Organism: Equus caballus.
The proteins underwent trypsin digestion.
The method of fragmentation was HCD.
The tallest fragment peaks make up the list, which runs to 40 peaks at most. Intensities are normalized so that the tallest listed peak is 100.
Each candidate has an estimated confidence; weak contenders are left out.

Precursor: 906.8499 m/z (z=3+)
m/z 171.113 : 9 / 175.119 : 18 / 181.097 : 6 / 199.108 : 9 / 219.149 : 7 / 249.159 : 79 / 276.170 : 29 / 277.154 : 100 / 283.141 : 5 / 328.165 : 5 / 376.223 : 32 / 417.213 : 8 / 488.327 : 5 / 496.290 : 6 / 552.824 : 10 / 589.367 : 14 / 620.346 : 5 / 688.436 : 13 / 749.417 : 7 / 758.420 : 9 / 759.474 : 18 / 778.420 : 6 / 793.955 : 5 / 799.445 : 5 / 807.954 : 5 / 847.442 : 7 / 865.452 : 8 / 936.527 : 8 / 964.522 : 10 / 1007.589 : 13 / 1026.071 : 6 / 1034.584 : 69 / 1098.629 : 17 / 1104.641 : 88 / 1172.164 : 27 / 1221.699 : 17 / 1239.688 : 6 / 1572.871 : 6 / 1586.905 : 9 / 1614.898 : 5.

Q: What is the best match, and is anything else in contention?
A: YLVFKPLREPGQSVPTFAVTSLLR (confidence 0.99)

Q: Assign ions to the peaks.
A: y1 (175.12); y5 (589.37); y6 (688.44); y7 (759.47); y9 (1007.59); y10 (1104.64); y10++ (552.82); y15 (1572.87); y19++ (1034.58); y20++ (1098.63); y21++ (1172.16); y22++ (1221.70); b2 (277.15); b3 (376.22); b13++ (758.42); b14 (1614.90); b14++ (807.95); y15-NH3++ (778.42); y19-NH3++ (1026.07); b13-H2O++ (749.42); b14-NH3++ (799.45); a2 (249.16); a14 (1586.91); internal AV (171.11); internal PT-H2O (181.10); internal PT (199.11); internal FK (276.17); internal PGQ (283.14); internal PTFA (417.21); internal PLRE (496.29)

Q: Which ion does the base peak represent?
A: Ion b2 is the peak at m/z 277.154: the first 2 residues (YL), charge 1+.

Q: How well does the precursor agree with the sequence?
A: From the calculated m/z, 906.8496, an error of +0.4 ppm follows.